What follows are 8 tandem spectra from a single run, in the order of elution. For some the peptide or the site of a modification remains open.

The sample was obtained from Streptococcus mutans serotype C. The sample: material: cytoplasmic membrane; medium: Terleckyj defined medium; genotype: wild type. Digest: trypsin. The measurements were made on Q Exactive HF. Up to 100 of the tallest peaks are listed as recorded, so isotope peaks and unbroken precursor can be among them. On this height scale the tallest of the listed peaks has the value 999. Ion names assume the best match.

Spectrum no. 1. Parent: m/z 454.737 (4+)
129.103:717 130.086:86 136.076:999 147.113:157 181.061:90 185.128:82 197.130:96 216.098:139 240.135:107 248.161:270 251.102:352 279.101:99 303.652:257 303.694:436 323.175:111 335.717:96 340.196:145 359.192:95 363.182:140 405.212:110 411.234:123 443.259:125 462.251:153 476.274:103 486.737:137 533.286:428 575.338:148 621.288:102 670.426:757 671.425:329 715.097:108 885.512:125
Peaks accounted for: 147.113: y1 +K, 670.426: y6, 335.717: y6 2+, 885.512: y8 +SQ, 443.259: y8 2+, 405.212: b3 +FKE, 129.103: y1-H2O, 130.086: y1-NH3, 340.196: int(PNK), 411.234: int(PNKA), 136.076: imm. Y, 671.425: y6 isotope
Rank 1: FKEFTDYSQPNKALK
Probability: 0.90
Alternative assignments: none
Monoisotopic mass: 1814.9203 Da | Bonds covered: 4 of 14

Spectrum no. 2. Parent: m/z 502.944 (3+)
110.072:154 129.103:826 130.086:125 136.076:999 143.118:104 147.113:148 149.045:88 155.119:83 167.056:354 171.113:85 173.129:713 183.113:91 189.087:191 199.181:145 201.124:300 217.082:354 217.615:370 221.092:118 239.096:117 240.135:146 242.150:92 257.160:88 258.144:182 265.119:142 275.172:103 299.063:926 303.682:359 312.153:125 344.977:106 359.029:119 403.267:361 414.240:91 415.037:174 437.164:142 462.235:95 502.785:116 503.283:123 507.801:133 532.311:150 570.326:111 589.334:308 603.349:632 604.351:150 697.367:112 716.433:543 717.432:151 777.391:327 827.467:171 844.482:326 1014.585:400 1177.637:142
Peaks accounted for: 147.113: y1 +K, 275.172: y2 +Q, 403.267: y3 +K, 532.311: y4 +E, 603.349: y5 +A, 716.433: y6 +L, 844.482: y7 +Q, 1014.585: y9 +GL, 507.801: y9 2+, 589.334: y10 2+ +Y, 697.367: y12 2+ +SE, 201.124: b2 +LS, 129.103: y1-H2O, 130.086: y1-NH3, 257.160: y2-H2O, 258.144: y2-NH3, 827.467: y7-NH3, 414.240: y7-NH3 2+, 183.113: b2-H2O, 312.153: b3-H2O, 173.129: a2, 143.118: int(GL-CO), 171.113: int(GL), 189.087: int(SE-CO), 217.082: int(SE), 221.092: int(YG), 242.150: int(LQ), 462.235: int(YGLQ), 136.076: imm. Y, 604.351: y5 isotope, 717.432: y6 isotope
Rank 1: LSEYGLQLAEKQK
Probability: 0.99
Alternative assignments: none
Monoisotopic mass: 1505.8090 Da | Bonds covered: 11 of 12

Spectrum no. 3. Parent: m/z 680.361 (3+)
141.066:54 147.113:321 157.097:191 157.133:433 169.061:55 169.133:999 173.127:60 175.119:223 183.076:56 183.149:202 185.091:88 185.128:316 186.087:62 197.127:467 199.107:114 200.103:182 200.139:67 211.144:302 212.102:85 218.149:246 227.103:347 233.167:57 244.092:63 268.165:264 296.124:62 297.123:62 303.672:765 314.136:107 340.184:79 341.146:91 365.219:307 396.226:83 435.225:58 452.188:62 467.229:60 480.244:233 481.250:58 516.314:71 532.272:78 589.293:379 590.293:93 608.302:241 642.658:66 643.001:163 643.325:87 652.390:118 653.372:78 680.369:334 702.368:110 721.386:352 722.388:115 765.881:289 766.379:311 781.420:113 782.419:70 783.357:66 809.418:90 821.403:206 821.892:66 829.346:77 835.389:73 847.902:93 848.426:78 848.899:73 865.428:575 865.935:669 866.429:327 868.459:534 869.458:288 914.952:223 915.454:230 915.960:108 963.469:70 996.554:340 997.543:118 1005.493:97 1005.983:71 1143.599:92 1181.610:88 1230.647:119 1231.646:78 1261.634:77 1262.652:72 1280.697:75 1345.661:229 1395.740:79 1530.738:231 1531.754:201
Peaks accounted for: 147.113: y1 +K, 218.149: y2 +A, 365.219: y3 +F, 480.244: y4 +D, 608.302: y5 +Q, 721.386: y6 +L, 868.459: y7 +F, 996.554: y8 +K, 1230.647: y10 +SF, 1345.661: y11 +D, 1530.738: y13 +GQ, 765.881: y13 2+, 865.428: y15 2+ +AQ, 914.952: y16 2+ +V, 642.658: y17 3+ +P, 211.144: b2 +IP, 809.418: b8, 200.139: y2-H2O, 821.403: y14-NH3 2+, 183.149: a2, 781.420: a8, 268.165: int(PVA), 396.226: int(PVAQ), 481.250: y4 isotope, 722.388: y6 isotope, 766.379: y13 2+ isotope, 782.419: a8 isotope, 865.935: y15 2+ isotope, 869.458: y7 isotope, 915.454: y16 2+ isotope, 915.960: y16 2+ 2nd isotope, 1231.646: y10 isotope, 1531.754: y13 isotope
Rank 1: IPVAQGQDSFKFLQDFAK
Probability: 0.99
Alternative assignments: none
Monoisotopic mass: 2038.0524 Da | Bonds covered: 14 of 17

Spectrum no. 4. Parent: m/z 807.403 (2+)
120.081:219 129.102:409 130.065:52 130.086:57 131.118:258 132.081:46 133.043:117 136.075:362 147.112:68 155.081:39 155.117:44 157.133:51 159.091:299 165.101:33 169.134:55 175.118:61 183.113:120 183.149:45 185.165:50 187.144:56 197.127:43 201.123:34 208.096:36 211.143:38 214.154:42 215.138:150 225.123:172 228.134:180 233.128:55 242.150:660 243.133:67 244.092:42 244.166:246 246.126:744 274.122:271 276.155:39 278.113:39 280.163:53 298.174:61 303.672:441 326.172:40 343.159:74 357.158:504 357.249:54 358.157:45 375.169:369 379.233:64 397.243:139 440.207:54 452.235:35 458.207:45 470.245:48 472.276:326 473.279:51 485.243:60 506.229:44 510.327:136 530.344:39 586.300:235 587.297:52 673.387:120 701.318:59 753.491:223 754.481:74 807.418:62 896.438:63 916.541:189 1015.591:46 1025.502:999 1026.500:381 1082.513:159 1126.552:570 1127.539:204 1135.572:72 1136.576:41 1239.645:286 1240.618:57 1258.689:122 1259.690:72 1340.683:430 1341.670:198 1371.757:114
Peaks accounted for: 175.118: y1 +R, 485.243: y3 +YF, 586.300: y4 +T, 701.318: y5 +D, 1025.502: y8 +PNL, 1126.552: y9 +T, 1239.645: y10 +I, 1340.683: y11 +T, 274.122: b2 +C[Carbamidomethyl]L, 375.169: b3 +T, 357.158: b3-H2O, 470.245: b4-H2O, 896.438: b8-NH3, 133.043: a1, 246.126: a2, 187.144: int(LT-CO), 197.127: int(LT-H2O), 215.138: int(LT), 228.134: int(NL), 343.159: int(NLD), 120.081: imm. F, 136.075: imm. Y, 1026.500: y8 isotope
Rank 1: C[Carbamidomethyl]LTITPNLDTYFR
Probability: 0.99
Alternative assignments: none
Monoisotopic mass: 1612.7919 Da | Bonds covered: 8 of 12

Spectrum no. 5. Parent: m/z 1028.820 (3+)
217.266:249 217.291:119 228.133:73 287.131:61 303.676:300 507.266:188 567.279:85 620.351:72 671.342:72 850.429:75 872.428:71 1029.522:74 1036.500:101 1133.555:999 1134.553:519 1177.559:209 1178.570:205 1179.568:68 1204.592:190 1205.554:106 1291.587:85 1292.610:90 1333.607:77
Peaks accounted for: 507.266: y4, 620.351: y5 +I, 850.429: y7 +TE, 1036.500: y9 +GE, 1133.555: y10 +P, 567.279: y10 2+, 1204.592: y11 +A, 872.428: b10, 1134.553: y10 isotope
Rank 1: ALAAGGNAVM[Oxidation]LGSMFAGTDEAPGETEIFQGR
Probability: 0.55
Alternative assignments: ALAAGGNAVMLGSM[Oxidation]FAGTDEAPGETEIFQGR (prob. 0.05)
Too few site-determining ions to place the modification firmly.

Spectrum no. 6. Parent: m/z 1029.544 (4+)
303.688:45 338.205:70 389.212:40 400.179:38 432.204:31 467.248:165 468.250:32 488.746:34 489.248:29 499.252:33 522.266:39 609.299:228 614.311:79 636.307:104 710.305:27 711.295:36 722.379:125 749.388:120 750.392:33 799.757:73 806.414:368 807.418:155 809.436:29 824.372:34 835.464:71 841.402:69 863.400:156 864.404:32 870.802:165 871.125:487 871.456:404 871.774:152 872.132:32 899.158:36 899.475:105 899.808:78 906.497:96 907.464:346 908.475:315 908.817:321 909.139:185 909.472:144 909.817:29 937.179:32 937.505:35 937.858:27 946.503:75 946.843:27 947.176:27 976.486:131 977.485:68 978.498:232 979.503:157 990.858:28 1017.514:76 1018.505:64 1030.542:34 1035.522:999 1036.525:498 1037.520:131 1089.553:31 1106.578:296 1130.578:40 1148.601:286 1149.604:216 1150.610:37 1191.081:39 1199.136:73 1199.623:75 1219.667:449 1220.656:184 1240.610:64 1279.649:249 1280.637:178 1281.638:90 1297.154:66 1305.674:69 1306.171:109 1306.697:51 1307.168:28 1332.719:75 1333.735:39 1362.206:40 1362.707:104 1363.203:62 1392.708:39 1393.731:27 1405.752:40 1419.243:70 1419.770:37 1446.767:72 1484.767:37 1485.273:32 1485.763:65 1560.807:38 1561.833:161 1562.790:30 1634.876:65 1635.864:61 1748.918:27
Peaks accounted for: 522.266: y4, 636.307: y5 +N, 749.388: y6 +L, 806.414: y7 +G, 907.464: y8 +T, 978.498: y9 +A, 1035.522: y10 +G, 1148.601: y11 +L, 1279.649: y12 +M, 1392.708: y13 +I, 338.205: b3 +[Gln->pyro-Glu]-QII, 467.248: b4 +E, 614.311: b5 +F, 1634.876: b15, 1305.674: b23 2+, 1362.206: b24 2+ +L, 1017.514: y10-H2O, 1018.505: y10-NH3, 1130.578: y11-H2O, 1089.553: b10-H2O, 809.436: b15-NH3 2+, 1297.154: b23-NH3 2+, 1560.807: b28-NH3 2+, 468.250: b4 isotope, 750.392: y6 isotope, 807.418: y7 isotope, 908.475: y8 isotope, 909.472: y8 2nd isotope, 979.503: y9 isotope, 1036.525: y10 isotope, 1037.520: y10 2nd isotope, 1149.604: y11 isotope, 1150.610: y11 2nd isotope, 1306.171: b23 2+ isotope, 1362.707: b24 2+ isotope, 1363.203: b24 2+ 2nd isotope
Rank 1: [Gln->pyro-Glu]-QIIEFGNPKPLLATEIPEREHVDLIMLGATGLNAFER
Probability: 0.90
Alternative assignments: none
Monoisotopic mass: 4114.1561 Da | Bonds covered: 15 of 36

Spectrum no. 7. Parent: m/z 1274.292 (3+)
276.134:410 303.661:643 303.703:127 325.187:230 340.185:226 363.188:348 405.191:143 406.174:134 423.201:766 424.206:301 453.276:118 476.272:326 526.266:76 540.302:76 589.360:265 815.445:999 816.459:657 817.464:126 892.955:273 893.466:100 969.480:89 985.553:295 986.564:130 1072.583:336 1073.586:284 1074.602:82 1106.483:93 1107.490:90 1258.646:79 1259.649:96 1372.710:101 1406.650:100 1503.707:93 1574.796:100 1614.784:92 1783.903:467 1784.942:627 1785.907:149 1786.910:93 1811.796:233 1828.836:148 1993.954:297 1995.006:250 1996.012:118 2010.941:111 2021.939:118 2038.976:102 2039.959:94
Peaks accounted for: 363.188: y3 +SEK, 476.272: y4 +L, 589.360: y5 +I, 815.445: y7 +PE, 985.553: y9 +GL, 1072.583: y10 +S, 1258.646: y11 +W, 1372.710: y12 +N, 1783.903: y16, 1614.784: y27 2+, 276.134: b2 +QF, 423.201: b3 +F, 1503.707: b25 2+, 405.191: b3-H2O, 406.174: b3-NH3, 325.187: int(PLN), 340.185: int(LPE), 540.302: int(PEILS), 424.206: b3 isotope, 986.564: y9 isotope, 1073.586: y10 isotope, 1259.649: y11 isotope
Rank 1: QFFIGEYEDQDRLWPIPLNSNWSGLPEILSEK
Probability: 0.90
Alternative assignments: none
Monoisotopic mass: 3819.8784 Da | Bonds covered: 12 of 31

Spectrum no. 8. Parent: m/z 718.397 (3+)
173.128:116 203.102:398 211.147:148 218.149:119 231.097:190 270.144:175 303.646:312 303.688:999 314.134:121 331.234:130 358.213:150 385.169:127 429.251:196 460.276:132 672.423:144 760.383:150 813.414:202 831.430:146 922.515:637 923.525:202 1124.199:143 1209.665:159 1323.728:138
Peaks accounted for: 218.149: y2 +AK, 331.234: y3 +L, 460.276: y4 +E, 672.423: y6 +VL, 922.515: y8 +SY, 1209.665: y11 +SSI, 231.097: b2 +TE, 760.383: b7, 831.430: b8 +A, 314.134: b3-H2O, 385.169: b4-H2O, 813.414: b8-H2O, 203.102: a2, 270.144: int(TAP), 358.213: int(PLF), 429.251: int(APLF), 923.525: y8 isotope
Rank 1: TETAPLFALSSISYVLELAK
Probability: 0.90
Alternative assignments: none
Monoisotopic mass: 2152.1667 Da | Bonds covered: 9 of 19